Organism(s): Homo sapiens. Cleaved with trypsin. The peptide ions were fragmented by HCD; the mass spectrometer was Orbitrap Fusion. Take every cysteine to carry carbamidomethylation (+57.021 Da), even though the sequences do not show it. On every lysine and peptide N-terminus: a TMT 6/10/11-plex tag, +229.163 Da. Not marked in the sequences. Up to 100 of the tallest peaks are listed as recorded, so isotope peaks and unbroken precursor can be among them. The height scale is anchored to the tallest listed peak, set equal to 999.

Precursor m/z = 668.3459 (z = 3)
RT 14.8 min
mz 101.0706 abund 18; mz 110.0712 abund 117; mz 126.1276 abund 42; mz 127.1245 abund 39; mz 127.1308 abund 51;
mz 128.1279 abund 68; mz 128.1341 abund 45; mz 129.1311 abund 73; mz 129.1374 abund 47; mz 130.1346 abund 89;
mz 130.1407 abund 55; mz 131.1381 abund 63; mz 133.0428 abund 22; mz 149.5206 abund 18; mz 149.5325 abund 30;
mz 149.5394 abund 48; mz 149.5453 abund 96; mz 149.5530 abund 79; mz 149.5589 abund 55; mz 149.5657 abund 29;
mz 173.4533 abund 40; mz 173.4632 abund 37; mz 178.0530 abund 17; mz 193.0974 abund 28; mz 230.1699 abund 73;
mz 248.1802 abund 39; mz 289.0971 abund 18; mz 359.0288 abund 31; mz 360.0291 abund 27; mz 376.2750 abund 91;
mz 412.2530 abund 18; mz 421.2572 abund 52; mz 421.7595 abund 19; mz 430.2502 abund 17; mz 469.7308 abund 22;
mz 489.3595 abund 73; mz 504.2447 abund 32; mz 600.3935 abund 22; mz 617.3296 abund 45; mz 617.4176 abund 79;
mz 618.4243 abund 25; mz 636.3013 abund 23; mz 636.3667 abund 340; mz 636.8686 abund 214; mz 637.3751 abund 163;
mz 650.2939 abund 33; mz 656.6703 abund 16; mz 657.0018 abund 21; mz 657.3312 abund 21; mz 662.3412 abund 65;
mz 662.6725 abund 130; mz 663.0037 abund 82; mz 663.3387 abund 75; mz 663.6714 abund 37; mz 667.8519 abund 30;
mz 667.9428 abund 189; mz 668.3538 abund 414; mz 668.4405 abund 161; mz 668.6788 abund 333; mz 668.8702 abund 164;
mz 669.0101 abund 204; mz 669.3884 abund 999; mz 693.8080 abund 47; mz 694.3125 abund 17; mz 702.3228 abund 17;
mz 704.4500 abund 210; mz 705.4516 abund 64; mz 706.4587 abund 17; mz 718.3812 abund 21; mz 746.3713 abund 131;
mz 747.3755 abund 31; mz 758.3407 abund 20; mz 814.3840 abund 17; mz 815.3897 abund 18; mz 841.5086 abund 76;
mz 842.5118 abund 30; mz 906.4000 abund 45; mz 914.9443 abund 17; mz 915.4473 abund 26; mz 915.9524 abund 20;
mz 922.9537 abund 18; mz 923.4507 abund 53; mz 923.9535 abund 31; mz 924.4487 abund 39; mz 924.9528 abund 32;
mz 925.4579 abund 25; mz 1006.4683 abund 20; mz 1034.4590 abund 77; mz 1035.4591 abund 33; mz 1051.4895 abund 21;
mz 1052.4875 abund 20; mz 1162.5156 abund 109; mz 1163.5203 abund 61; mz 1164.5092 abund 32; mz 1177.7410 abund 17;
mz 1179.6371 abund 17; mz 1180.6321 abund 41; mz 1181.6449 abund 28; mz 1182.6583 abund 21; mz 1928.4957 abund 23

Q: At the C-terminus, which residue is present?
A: Lysine, i.e. K.

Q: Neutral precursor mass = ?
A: Multiplying (m/z − 1.00728) by 3 gives a neutral mass of 2002.016 Da.

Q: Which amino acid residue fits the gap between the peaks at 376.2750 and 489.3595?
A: Between the peaks lies a gap of 113.0845, matching leucine or isoleucine (L/I), for which the residue mass is 113.0841.

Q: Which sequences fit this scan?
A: NCLECQQHSQLK [confident, 99%]

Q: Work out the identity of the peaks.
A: 101.0706 is imm(Q), 110.0712 is imm(H), 126.1276 is tag reporter, 127.1245 is tag reporter, 127.1308 is tag reporter, 128.1279 is tag reporter, 128.1341 is tag reporter, 129.1311 is tag reporter, 129.1374 is tag reporter, 130.1346 is tag reporter, 130.1407 is tag reporter, 131.1381 is tag reporter, 133.0428 is imm(C(cam)), 230.1699 is whole tag, 289.0971 is internal CQ, 376.2750 is y1, 412.2530 is y5-H2O++, 421.2572 is y5++, 421.7595 is y5++ iso1, 489.3595 is y2, 504.2447 is b2, 600.3935 is y3-NH3, 617.3296 is b3, 617.4176 is y3, 618.4243 is y3 iso1, 650.2939 is b8++, 662.3412 is precursor-H2O+++, 662.6725 is precursor-NH3+++, 663.0037 is precursor-NH3+++ iso1, 663.3387 is precursor-NH3+++ iso2, 663.6714 is precursor-NH3+++ iso3, 693.8080 is b9++, 694.3125 is b9++ iso1, 704.4500 is y4, 705.4516 is y4 iso1, 706.4587 is y4 iso2, 746.3713 is b4, 747.3755 is b4 iso1, 814.3840 is b11++, 841.5086 is y5, 842.5118 is y5 iso1, 906.4000 is b5, 1006.4683 is a6, 1034.4590 is b6, 1035.4591 is b6 iso1, 1162.5156 is b7, 1163.5203 is b7 iso1